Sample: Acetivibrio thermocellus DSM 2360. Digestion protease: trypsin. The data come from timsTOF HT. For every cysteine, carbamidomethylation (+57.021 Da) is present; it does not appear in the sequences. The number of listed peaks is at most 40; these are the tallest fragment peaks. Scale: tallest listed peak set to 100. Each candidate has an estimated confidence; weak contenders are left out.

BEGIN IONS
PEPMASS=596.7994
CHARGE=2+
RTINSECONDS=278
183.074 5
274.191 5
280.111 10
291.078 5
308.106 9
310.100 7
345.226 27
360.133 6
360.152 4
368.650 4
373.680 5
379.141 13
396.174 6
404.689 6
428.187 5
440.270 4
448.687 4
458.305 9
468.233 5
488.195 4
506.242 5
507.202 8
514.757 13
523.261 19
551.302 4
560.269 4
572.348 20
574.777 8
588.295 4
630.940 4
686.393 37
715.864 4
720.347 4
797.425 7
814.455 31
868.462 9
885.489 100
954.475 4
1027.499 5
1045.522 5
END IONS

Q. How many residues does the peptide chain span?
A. Length: 10 residues.

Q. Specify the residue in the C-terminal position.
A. That is arginine (R).

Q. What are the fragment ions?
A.
y2 274.19
a2 280.11
b2 308.11
y3 345.23
int CAQ 360.13
b3 379.14
int AQNN 428.19
y4 458.31
b4 507.20
y9-17^2 514.76
y9^2 523.26
y5 572.35
parent-17^2 588.30
y6 686.39
y7-17 797.43
y7 814.46
y8-17 868.46
y8 885.49
y9 1045.52

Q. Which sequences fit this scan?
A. FCAQNNIAVR (high, 99%)

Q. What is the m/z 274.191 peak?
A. Identity of m/z 274.191: y2 - the last 2 residues (VR), charge 1+.

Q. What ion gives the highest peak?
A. m/z: 885.489 | Ion: y8 | Description: the last 8 residues (AQNNIAVR), charge 1+